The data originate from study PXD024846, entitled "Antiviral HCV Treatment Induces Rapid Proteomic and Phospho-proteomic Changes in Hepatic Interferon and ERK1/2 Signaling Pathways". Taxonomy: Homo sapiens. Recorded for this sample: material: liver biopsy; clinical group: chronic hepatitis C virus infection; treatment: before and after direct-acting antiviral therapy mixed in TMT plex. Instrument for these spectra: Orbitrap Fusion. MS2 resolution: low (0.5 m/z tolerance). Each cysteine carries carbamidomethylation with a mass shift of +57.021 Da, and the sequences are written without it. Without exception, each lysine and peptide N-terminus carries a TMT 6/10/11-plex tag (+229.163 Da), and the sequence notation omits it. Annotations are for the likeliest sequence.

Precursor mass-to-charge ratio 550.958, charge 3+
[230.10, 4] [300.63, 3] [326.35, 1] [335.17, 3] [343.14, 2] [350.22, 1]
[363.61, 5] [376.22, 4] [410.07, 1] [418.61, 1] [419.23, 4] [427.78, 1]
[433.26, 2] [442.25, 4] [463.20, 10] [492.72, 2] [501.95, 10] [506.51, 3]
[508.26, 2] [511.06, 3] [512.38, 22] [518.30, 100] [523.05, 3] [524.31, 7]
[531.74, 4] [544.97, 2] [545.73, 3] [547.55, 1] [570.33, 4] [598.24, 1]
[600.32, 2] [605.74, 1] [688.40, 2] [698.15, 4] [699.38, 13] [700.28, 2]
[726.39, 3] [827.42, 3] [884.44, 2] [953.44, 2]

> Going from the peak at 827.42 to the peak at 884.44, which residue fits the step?
The spacing comes out at 57.02. That corresponds to glycine (G), residue mass 57.02.

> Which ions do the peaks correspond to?
376.22 -> y1 +K | 463.20 -> y2 +S | 300.63 -> y3 2+ +H | 442.25 -> b2 +LV | 570.33 -> b3 +Q | 699.38 -> b4 +E | 827.42 -> b5 +Q | 884.44 -> b6 +G | 335.17 -> y4-H3PO4 2+ | 726.39 -> y5-H3PO4 | 363.61 -> y5-H3PO4 2+ | 953.44 -> b7-H3PO4 | 545.73 -> b8-H3PO4 2+ | 518.30 -> precursor-H3PO4 3+ | 700.28 -> b4 iso1

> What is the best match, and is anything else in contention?
1. LVQEQGS[+79.9663]HSK - 0.99

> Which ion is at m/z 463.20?
Ion y2 is the peak at m/z 463.20: the last 2 residues (SK), charge 1+.

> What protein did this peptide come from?
Myosin-10 (MYH10, P35580), residues 553 to 562.

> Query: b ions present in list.
b2, b3, b4, b5 and b6.